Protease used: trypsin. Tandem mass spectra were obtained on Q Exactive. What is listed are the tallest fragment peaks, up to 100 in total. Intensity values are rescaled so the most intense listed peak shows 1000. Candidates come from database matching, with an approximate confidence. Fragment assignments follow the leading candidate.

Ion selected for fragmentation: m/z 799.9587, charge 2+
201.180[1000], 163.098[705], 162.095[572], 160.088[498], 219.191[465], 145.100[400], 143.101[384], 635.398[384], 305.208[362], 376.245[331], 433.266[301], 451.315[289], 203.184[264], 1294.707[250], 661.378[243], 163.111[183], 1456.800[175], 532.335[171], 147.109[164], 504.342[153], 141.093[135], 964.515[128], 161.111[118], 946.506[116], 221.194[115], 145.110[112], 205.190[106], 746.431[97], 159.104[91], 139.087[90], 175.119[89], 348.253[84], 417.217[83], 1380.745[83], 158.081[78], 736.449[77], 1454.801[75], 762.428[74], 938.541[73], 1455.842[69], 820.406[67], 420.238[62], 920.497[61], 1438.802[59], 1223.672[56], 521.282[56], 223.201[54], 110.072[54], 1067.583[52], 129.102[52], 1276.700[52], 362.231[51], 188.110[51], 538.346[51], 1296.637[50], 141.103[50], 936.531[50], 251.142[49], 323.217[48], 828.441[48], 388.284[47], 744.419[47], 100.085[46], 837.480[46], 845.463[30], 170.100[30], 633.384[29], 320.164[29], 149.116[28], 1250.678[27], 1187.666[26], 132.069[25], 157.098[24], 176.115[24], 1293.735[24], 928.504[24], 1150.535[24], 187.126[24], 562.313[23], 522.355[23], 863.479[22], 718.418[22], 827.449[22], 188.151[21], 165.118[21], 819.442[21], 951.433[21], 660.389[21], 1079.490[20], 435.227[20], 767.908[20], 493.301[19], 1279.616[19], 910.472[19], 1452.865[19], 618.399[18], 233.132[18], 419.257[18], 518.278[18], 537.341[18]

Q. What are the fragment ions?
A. 451.315 [y1 +K[iTRAQ8plex]], 538.346 [y2 +S], 635.398 [y3 +P], 736.449 [y4 +T], 837.480 [y5 +T], 419.257 [y5^2+], 938.541 [y6 +T], 1067.583 [y7 +E], 1223.672 [y9 +GV], 376.245 [b1 +[iTRAQ8plex]-A], 433.266 [b2 +G], 532.335 [b3 +V], 661.378 [b4 +E], 762.428 [b5 +T], 863.479 [b6 +T], 964.515 [b7 +T], 744.419 [b5-H2O], 845.463 [b6-H2O], 946.506 [b7-H2O], 348.253 [a1], 504.342 [a3], 633.384 [a4], 936.531 [a7]

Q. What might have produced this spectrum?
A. [iTRAQ8plex]-AGVETTTPSK[iTRAQ8plex]
Confidence: 0.99
Other contenders: none

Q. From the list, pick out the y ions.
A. y1, y2, y3, y4, y5, y6, y7 and y9.